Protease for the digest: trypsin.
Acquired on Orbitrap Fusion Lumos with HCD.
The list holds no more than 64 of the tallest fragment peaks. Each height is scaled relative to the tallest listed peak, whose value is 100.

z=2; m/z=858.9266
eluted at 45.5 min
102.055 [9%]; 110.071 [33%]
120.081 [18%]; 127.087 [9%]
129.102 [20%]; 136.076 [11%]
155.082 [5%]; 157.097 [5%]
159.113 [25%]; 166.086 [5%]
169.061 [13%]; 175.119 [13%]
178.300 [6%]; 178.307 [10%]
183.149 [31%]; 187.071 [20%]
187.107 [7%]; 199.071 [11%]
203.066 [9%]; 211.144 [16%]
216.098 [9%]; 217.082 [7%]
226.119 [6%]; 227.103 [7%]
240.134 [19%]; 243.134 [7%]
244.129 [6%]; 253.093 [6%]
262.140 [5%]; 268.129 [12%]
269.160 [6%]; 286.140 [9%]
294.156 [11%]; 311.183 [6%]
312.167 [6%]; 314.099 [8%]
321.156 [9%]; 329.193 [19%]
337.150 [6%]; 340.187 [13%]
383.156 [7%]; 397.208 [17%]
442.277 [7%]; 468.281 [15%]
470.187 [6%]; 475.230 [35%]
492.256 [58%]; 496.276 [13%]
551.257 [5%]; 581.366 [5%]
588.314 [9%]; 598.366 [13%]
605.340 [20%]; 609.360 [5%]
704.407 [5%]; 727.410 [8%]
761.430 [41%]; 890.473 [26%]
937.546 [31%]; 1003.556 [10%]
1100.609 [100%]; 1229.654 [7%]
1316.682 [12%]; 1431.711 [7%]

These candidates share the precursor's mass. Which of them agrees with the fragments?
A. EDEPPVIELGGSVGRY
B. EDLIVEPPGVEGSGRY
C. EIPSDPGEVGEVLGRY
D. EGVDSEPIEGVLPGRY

(D)

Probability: 99%
Marked peaks: {"y4": 492.256, "y5": 605.340, "y6": 704.407, "y7": 761.430, "y8": 890.473, "y9": 1003.556, "y10": 1100.609, "y11": 1229.654, "y12": 1316.682, "y13": 1431.711, "b2": 187.071, "b3": 286.140, "y2-NH3": 321.156, "y4-NH3": 475.230, "y5-NH3": 588.314, "b2-H2O": 169.061, "b3-H2O": 268.129, "b4-H2O": 383.156, "b5-H2O": 470.187, "a1": 102.055, "int PG-CO": 127.087, "int GV-CO": 129.102, "int PG": 155.082, "int GV": 157.097, "int PI-CO": 183.149, "int SE-H2O": 199.071, "int DS": 203.066, "int PI": 211.144, "int SE": 217.082, "int EP": 227.103, "int IE": 243.134, "int PGR": 311.183, "int EPI": 340.187, "int PIEG": 397.208, "int PIEGV": 496.276, "int PIEGVL": 609.360, "immonium Y": 136.076}